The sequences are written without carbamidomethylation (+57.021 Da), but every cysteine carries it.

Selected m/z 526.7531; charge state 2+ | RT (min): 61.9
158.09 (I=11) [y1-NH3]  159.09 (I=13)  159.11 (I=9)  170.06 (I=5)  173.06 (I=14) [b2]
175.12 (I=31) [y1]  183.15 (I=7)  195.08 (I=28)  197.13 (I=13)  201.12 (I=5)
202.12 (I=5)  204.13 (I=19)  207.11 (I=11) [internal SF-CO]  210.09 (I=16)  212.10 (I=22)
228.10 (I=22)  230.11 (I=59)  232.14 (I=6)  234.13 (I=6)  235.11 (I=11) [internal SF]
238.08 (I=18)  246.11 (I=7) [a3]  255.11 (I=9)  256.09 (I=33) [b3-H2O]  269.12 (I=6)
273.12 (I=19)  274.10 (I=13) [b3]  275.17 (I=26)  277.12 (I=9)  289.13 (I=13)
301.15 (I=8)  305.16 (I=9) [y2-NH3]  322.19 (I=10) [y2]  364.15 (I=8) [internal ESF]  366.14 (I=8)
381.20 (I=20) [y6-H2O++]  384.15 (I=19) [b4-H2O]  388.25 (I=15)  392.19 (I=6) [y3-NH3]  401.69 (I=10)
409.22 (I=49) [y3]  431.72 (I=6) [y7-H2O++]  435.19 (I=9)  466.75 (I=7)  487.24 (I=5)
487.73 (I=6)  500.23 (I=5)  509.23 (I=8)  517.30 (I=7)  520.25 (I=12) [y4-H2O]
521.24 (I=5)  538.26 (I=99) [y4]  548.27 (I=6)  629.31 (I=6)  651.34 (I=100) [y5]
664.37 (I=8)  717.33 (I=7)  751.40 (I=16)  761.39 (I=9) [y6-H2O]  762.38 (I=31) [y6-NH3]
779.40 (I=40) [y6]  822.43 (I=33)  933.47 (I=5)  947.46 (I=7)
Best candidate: DGTQIESFR
Confidence: confident
Alternatives: -
Molecular formula: C44H69N13O17; Theoretical neutral mass: 1051.4934 Da; Share of listed intensity explained: 52%; Backbone bonds with an ion: 7 of 8; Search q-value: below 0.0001; Source protein: Large ribosomal subunit assembly factor BipA (typA, Q5LRU3); Residues: 243-251; Taxon: Ruegeria pomeroyi; Order taken from the database: D1-G2
Probable second peptide in the scan: TQASFELAGK, 2+, precursor 526.27. Ions: 204.13 -> y2, 230.11 -> b2, 275.17 -> y3, 301.15 -> b3, 388.25 -> y4, 517.30 -> y5, 664.37 -> y6, 751.40 -> y7, 822.43 -> y8

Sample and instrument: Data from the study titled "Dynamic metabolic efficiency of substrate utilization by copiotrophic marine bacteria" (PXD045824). Organisms in this study: Alteromonas macleodii and Ruegeria pomeroyi DSS-3. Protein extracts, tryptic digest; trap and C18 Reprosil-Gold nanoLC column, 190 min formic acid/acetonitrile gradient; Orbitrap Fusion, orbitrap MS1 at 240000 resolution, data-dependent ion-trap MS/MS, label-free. The sample: strain: DSS-3; material: cells; medium: acetate. Digested with trypsin. Data were collected on Orbitrap Fusion.